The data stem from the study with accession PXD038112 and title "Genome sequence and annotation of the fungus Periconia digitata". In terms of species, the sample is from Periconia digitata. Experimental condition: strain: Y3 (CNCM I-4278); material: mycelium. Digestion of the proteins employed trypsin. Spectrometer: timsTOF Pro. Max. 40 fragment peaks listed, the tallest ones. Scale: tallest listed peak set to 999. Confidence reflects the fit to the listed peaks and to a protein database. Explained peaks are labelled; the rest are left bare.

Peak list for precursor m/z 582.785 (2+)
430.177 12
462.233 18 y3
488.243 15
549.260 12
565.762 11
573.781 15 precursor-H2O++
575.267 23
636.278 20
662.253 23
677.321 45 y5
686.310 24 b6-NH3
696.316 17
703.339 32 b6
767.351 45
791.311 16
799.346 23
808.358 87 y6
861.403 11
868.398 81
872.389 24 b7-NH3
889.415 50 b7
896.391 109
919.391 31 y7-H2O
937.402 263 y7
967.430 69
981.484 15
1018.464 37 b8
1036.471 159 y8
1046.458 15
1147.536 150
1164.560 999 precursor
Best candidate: KVEMTNWEK
Confidence in the match: 0.99
Not ruled out: none close
Chemical formula: C51H81N13O16S | Calculated mass: 1163.5645 Da | Protein match: Aconitate hydratase, mitochondrial (PDIGIT_LOCUS11642, A0A9W4UKW9) | Location: 31-39 | Protein's organism: Periconia digitata | Neutral mass: 1163.555 Da | Residues the ladder does not order: T5-N6
Further peaks fit a co-eluting peptide: VVAPYSSEDAK (2+), giving y6 636.278, y7 799.346, y8 896.391, y9 967.430